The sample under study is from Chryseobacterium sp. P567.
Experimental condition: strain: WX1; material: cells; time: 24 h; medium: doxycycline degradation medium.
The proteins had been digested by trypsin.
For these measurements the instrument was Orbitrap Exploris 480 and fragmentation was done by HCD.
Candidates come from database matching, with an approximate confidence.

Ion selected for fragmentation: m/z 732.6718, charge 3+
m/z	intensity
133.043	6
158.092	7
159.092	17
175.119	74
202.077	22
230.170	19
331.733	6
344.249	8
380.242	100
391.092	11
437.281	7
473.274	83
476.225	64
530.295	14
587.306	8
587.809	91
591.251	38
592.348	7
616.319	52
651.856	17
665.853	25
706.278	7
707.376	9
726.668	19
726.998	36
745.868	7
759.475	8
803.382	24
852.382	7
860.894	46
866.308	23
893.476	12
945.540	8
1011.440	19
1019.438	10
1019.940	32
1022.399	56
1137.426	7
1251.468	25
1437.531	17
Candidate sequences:
1. (tmt)-K(tmt)GDADNDGVC(cam)DDWDR (99%)
Formula: C84[13C]8H140N24[15N]2O34S
Explained intensity: 87%
Bond coverage: 10 of 14
Observed mass: 2194.994 Da
Order not fixed by the main ion series: K1-D3, A4-D5, W13-D14
Assignments:
133.043	6	imm. C(cam)
158.092	7	y1-17
159.092	17	imm. W
175.119	74	y1
202.077	22	none
230.170	19	tag ion
331.733	6	none
344.249	8	none
380.242	100	b3(2+)
391.092	11	internal C(cam)DD
437.281	7	none
473.274	83	b5(2+)
476.225	64	y3
530.295	14	b6(2+)
587.306	8	none
587.809	91	b7(2+)
591.251	38	y4
592.348	7	none
616.319	52	b8(2+)
651.856	17	none
665.853	25	b9(2+)
706.278	7	y5
707.376	9	none
726.668	19	precursor-18(3+)
726.998	36	precursor-17(3+)
745.868	7	b10(2+)
759.475	8	b3
803.382	24	b11(2+)
852.382	7	b12-17(2+)
860.894	46	b12(2+)
866.308	23	y6
893.476	12	none
945.540	8	b5
1011.440	19	b14(2+)
1019.438	10	none
1019.940	32	none
1022.399	56	y8
1137.426	7	y9
1251.468	25	y10
1437.531	17	y12